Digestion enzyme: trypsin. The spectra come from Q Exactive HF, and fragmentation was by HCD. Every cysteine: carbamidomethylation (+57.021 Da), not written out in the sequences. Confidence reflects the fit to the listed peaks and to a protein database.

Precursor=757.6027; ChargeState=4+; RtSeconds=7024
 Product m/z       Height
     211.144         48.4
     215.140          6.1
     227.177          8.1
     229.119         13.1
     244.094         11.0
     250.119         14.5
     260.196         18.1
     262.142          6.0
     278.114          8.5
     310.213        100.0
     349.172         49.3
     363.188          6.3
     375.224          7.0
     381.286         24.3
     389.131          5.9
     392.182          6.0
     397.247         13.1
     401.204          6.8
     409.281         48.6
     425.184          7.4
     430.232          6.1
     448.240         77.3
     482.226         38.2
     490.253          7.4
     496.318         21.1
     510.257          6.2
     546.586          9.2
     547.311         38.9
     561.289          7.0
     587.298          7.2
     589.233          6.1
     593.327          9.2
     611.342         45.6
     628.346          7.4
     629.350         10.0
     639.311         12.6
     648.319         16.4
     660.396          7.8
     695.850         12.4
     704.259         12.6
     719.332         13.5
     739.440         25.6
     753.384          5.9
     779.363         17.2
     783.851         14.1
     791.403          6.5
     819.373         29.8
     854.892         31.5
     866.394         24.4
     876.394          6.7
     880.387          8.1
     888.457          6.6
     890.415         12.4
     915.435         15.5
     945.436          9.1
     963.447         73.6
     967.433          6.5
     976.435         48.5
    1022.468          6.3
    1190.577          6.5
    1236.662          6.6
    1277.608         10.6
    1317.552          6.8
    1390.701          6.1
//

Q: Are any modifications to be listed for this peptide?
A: Yes; deamidation on Q8.

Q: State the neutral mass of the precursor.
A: It is 3026.382 Da, since (m/z − 1.00728) × 4 gives that value.

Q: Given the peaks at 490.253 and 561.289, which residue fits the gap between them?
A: A difference of 71.036 is observed; it matches alanine (A), residue mass 71.037.

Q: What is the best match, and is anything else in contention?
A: KVCVFGDQ(deam)HHLDEAAAGDIPSMSADDLK
Certainty: probable

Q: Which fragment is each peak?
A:
- b2-NH3, 211.144
- int. AGD, 244.094
- y2, 260.196
- y3, 375.224
- int. SADD, 389.131
- y8-NH3++, 425.184
- y9++, 482.226
- y4, 490.253
- b14+++, 546.586
- y5, 561.289
- int. PSMSAD, 589.233
- y6, 648.319
- b12++, 719.332
- y7, 779.363
- b13++, 783.851
- b14++, 819.373
- b15++, 854.892
- y8, 866.394
- b16++, 890.415
- y9-H2O, 945.436
- y9, 963.447
- b18-H2O++, 967.433
- b18++, 976.435

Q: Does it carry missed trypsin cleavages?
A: 1 missed, following K1.

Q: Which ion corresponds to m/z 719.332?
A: m/z 719.332 is assigned as b12++, that is, the first 12 residues (KVCVFGDQHHLD), charge 2+.

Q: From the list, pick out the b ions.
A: b12, b13, b14, b15, b16 and b18.